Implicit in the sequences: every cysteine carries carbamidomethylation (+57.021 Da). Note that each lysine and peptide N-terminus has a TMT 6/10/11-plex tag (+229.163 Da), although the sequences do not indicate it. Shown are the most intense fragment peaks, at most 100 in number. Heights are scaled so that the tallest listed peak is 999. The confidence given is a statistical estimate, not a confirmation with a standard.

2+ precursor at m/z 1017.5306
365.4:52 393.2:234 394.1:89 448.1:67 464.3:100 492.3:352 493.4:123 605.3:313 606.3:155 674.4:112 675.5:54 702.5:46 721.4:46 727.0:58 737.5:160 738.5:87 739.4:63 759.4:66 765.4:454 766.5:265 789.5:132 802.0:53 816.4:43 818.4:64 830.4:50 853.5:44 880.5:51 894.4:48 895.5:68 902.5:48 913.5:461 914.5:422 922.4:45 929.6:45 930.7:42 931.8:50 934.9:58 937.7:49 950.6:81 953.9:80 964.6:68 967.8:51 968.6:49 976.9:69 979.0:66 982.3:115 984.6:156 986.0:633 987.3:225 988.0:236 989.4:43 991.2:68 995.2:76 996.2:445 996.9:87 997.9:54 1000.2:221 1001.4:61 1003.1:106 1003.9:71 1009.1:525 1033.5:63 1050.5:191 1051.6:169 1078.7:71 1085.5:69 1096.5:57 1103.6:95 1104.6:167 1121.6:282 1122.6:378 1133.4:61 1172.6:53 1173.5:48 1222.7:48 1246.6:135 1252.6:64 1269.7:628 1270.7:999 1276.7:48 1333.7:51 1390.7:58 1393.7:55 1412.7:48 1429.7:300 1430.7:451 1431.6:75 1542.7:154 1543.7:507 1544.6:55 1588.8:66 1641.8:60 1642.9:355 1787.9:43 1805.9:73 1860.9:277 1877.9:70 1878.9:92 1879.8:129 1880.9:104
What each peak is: y13 1269.7, y9 913.5, b4 765.4, b2 492.3, b3 605.3, y14 1429.7, b8 1121.6, b4 isotope 766.5, b1 393.2, b7 1050.5, b8-17 1104.6, a4 737.5, y10 984.6, b3 isotope 606.3, y15 1542.7, b2 isotope 493.4, a2 464.3, b8-18 1103.6, b1 isotope 394.1, y11 1085.5, y9-18 895.5, y4 448.1, y7 759.4, y13-17 1252.6, b7-17 1033.5, y16 1641.8, y12 1172.6, a1 365.4, y12 isotope 1173.5, y14-17 1412.7, y8 816.4
What it could be:
  YVLCPSTAPGPTLSADR, 0.99
Chemical formula: C86[13C]4H145N22[15N]O28S
Precursor error: +0.6 ppm
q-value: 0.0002
From protein: Tyrosine-protein kinase receptor UFO (Axl, Q00993)
Position in protein: 860-876
Species: Mus musculus
Order taken from the database: P11-L13, S14-R17

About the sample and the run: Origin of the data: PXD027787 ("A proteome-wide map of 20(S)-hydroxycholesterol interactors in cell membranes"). The specimen is from Mus musculus. The sample: strain: NIH3T3; material: cell lysate; extract: biotinylated 20(S)-hydroxycholesterol probe pulldown; method: TMT6plex labelling, real-time search. enzyme=trypsin. Peptide fragmentation: CID. Low-resolution MS/MS; allow 0.5 m/z on fragment masses.